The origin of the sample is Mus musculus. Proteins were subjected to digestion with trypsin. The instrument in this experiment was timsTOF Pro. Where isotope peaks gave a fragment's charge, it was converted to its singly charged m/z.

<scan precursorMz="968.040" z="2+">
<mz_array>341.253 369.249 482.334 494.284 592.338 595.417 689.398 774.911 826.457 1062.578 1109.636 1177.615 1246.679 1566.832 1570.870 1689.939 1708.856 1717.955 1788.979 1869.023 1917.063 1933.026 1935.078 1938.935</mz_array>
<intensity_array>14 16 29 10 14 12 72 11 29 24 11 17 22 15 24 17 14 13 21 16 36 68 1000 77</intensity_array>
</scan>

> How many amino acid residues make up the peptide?
The peptide has 18 residues.

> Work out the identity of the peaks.
592.338 is y6, 689.398 is y7 +P, 826.457 is y8 +H, 1062.578 is y10 +HV, 1177.615 is y11 +D, 1566.832 is y14 +ILY, 369.249 is b4, 482.334 is b5 +I, 595.417 is b6 +L, 1109.636 is b10, 1246.679 is b11 +H, 1570.870 is b15, 1717.955 is b16 +F, 1788.979 is b17 +A, 774.911 is y14-H2O++, 341.253 is a4, 1689.939 is a16, 1935.078 is prec

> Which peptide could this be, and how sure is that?
VGVIILYDHVHPVGAFAK, 99%

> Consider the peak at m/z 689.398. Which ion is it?
The identity of the m/z 689.398 peak is y7: the last 7 residues (PVGAFAK), charge 1+.

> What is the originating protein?
CYFIP-related Rac1 interactor B (Cyrib, Q921M7), residues 258 to 275.